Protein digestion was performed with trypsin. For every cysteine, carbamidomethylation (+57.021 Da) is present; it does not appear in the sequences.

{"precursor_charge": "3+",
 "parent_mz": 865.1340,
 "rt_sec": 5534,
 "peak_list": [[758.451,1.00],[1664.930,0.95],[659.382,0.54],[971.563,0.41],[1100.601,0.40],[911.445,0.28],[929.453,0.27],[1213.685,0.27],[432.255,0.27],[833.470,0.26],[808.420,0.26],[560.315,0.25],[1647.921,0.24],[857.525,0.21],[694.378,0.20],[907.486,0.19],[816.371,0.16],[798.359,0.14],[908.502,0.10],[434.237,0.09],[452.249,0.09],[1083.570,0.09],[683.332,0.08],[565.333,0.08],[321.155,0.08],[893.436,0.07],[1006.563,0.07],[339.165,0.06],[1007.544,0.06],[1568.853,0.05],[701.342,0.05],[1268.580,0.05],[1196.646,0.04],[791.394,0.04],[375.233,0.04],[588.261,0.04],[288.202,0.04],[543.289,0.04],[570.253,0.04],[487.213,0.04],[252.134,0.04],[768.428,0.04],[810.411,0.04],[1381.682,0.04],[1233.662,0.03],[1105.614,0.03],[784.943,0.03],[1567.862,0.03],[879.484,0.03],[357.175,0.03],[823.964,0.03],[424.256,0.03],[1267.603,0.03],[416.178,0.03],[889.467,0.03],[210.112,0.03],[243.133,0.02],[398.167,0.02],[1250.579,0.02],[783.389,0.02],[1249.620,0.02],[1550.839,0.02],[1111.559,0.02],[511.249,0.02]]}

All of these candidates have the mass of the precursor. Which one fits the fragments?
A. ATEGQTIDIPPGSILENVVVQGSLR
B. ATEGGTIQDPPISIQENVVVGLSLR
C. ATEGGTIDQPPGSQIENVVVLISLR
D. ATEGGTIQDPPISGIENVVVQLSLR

A; ATEGQTIDIPPGSILENVVVQGSLR.

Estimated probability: 0.99
Ion assignments:
243.13  int(LE)
252.13  int(PPG)
288.20  y2
339.17  int(PPGS)
357.18  int(LEN)
375.23  y3
416.18  int(TEGQ)
432.26  y4
452.25  int(PPGSI)
487.21  b5
543.29  y5-NH3
560.32  y5
565.33  int(PPGSIL)
570.25  b6-H2O
588.26  b6
659.38  y6
683.33  b7-H2O
701.34  b7
758.45  y7
798.36  b8-H2O
816.37  b8
823.96  y16-H2O²⁺
857.53  y8
911.45  b9-H2O
929.45  b9
971.56  y9
1083.57  y10-NH3
1100.60  y10
1213.69  y11
1250.58  b13-NH3
1267.60  b13
1550.84  y15-NH3
1567.86  y15
1568.85  y15+i
1664.93  y16